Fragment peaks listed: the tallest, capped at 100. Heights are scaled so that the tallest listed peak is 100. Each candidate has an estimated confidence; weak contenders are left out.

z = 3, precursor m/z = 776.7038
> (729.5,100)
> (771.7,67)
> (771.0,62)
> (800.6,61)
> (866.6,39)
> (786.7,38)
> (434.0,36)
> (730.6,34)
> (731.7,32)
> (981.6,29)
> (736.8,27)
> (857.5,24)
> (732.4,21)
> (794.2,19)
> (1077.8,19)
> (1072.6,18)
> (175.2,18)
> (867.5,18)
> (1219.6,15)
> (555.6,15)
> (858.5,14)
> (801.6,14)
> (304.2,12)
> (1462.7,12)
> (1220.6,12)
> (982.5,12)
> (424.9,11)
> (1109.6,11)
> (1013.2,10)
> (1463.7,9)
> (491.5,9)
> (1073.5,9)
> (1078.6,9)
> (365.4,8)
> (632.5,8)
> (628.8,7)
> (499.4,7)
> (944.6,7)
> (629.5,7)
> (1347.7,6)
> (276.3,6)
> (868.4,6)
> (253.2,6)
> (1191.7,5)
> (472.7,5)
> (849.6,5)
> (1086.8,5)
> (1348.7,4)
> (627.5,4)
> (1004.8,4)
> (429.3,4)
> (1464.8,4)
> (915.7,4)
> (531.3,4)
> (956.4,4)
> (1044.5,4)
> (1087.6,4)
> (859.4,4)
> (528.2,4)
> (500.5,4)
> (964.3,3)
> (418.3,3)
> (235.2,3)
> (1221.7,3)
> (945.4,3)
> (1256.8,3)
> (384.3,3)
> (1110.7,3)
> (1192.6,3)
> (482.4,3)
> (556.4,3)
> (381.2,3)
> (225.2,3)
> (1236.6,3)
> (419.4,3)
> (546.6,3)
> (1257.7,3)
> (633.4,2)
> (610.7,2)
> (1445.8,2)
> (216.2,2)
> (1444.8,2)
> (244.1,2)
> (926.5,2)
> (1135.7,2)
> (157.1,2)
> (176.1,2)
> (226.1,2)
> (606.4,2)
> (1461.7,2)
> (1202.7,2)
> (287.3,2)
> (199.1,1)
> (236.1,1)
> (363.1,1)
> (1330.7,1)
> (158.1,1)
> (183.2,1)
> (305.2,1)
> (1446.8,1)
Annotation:
175.2: y1
304.2: y2
418.3: y3
531.3: y4
632.5: y5
729.5: y6
365.4: y6^2+
866.6: y7
434.0: y7^2+
981.6: y8
1109.6: y9
555.6: y9^2+
1256.8: y10
736.8: y12^2+
794.2: y13^2+
1086.8: y18^2+
384.3: b3
627.5: b5
857.5: b7
429.3: b7^2+
944.6: b8
1072.6: b9
1219.6: b10
1347.7: b11
1462.7: b12
800.6: b13^2+
1013.2: b17^2+
926.5: b8-18
491.5: y8^2+ or y12^3+
1077.8: b18^2+ or y18-18^2+
771.0: prec-18^3+
633.4: y5 13C
730.6: y6 13C
858.5: b7 13C
867.5: y7 13C
945.4: b8 13C
982.5: y8 13C
1073.5: b9 13C
1110.7: y9 13C
1220.6: b10 13C
1257.7: y10 13C
1348.7: b11 13C
1463.7: b12 13C
Sequence: RINNEDN[Deamidated]SQFKDHPTLNER
Assignment confidence: 85%
Other possibilities: RINN[Deamidated]EDNSQFKDHPTLNER (confidence 10%)
Monoisotopic mass: 2327.0890 Da
Precursor error: +0.2 ppm
Explained intensity: 67%
Protein: Serine/threonine-protein kinase tousled-like 1 (TLK1, Q9UKI8)
Protein positions: 437-455
Organism: Homo sapiens

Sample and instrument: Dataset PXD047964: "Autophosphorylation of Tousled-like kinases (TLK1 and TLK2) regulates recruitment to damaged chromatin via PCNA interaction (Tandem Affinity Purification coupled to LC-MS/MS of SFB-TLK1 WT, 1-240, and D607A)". Species of origin: Homo sapiens. The sample: strain: HEK293T; material: cells; treatment: tandem affinity purification with SFB-TLK1 bait; extract: streptavidin and S-protein affinity purified complexes. For digestion, trypsin was used. The instrument used was Orbitrap Fusion Lumos. The fragment scans are low resolution (about ±0.5 m/z).